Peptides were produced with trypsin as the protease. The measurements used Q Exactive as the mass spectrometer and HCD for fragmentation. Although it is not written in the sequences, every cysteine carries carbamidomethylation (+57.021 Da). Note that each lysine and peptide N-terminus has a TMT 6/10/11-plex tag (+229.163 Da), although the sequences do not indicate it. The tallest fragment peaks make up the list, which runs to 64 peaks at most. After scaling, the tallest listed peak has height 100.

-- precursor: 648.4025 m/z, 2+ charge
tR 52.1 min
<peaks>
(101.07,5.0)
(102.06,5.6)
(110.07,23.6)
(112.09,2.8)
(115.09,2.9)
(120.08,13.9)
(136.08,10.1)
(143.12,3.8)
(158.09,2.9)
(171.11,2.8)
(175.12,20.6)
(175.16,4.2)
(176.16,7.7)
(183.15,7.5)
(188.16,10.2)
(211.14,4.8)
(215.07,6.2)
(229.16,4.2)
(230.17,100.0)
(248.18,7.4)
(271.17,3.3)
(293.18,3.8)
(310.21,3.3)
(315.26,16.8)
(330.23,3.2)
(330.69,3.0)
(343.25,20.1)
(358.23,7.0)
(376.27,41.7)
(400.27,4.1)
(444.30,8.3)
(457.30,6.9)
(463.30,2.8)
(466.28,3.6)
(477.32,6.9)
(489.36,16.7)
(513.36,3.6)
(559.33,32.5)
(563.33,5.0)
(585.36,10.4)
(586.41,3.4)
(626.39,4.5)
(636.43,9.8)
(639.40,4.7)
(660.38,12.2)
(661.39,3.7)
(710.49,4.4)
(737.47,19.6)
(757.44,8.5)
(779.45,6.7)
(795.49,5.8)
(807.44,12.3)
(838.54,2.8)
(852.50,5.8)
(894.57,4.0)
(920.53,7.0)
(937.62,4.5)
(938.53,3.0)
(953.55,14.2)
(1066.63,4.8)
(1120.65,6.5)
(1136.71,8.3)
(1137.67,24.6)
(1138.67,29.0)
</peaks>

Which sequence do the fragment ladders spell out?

The precursor at m/z 648.4025, charge 2+, has a neutral mass of 1294.790 Da.

The y series goes from the C-terminus, and its starting value is water plus a proton (19.018):
y1 376.27: +357.25 = K(+229.16)
y2 489.36: +113.09 = L/I
y3 636.43: +147.07 = F
y4 737.47: +101.04 = T
y5 852.50: +115.03 = D
y6 953.55: +101.05 = T
From the final y ion to the whole peptide (MH+): 342.25 = L/I with the terminal +229.16

b ions, from the N-terminus, starting at a proton (1.007):
b1 343.25: +342.24 = L/I with the terminal +229.16
b2 444.30: +101.05 = T
b3 559.33: +115.03 = D
b4 660.38: +101.05 = T
b5 807.44: +147.06 = F
b6 920.53: +113.09 = L/I
From the final b ion to the full peptide (MH+, water subtracted): 357.26 = K(+229.16)

The spectrum is assigned to LTDTFLK, calculated mass 1294.790 Da. The steps do not tell L from I, so the letters chosen there are not shown by the ladders.

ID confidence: almost certain, 99%
Explained peaks: tag ion = 230.17 | y1 = 376.27 | b3 = 559.33 | b1 = 343.25 | y4 = 737.47 | a1 = 315.26 | y2 = 489.36 | y6 = 953.55 | immonium F = 120.08 | b5 = 807.44 | b4 = 660.38 | y3 = 636.43 | b2 = 444.30 | b6 = 920.53 | a5 = 779.45 | y5 = 852.50 | p-H2O 2+ = 639.40